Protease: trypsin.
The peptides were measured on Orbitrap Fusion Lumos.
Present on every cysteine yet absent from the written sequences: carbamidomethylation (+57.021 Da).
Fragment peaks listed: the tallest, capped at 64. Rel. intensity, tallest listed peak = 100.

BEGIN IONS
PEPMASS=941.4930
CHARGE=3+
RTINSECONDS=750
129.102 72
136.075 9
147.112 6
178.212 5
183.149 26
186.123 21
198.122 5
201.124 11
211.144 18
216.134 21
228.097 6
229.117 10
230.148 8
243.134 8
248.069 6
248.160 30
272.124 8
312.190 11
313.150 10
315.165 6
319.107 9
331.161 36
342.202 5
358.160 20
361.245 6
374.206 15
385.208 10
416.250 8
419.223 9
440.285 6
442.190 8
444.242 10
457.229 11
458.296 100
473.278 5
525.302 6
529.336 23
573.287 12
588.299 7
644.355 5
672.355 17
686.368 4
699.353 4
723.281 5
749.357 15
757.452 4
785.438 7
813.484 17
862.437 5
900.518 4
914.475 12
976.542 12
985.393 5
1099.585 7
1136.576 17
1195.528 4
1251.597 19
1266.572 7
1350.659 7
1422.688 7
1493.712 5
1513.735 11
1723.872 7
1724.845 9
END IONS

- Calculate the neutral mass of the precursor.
  The value is 2821.457 Da, the product of (m/z − 1.00728) and 3.

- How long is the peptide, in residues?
  Number of residues: 25.

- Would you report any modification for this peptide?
  None.

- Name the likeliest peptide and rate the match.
  1. SKDIEVLEGKPIYVDCYGNLAPLTK, 0.99

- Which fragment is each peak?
  129.102,y1-H2O
136.075,immonium Y
147.112,y1
183.149,internal PI-CO
186.123,internal GK
198.122,b2-H2O
201.124,internal DI-CO
211.144,internal PI
216.134,b2
229.117,internal DI
230.148,y2-H2O
243.134,internal IE
248.160,y2
312.190,internal PLT
313.150,b3-H2O
315.165,internal EGK
331.161,b3
342.202,internal IEV
358.160,internal DIE
361.245,y3
374.206,internal PIY
416.250,a4
440.285,y4-H2O
444.242,b4
457.229,internal DIEV
458.296,y4
473.278,internal PIYV
529.336,y5
573.287,b5
588.299,internal PIYVD
672.355,b6
785.438,b7
813.484,y8
862.437,y15^2+
914.475,b8
976.542,y9
1136.576,y10
1251.597,y11
1350.659,y12
1513.735,y13
1723.872,y15

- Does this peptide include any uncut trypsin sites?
  Missed cleavage count: 1; located after K2.

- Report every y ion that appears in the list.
  y1, y2, y3, y4, y5, y8, y9, y10, y11, y12, y13 and y15.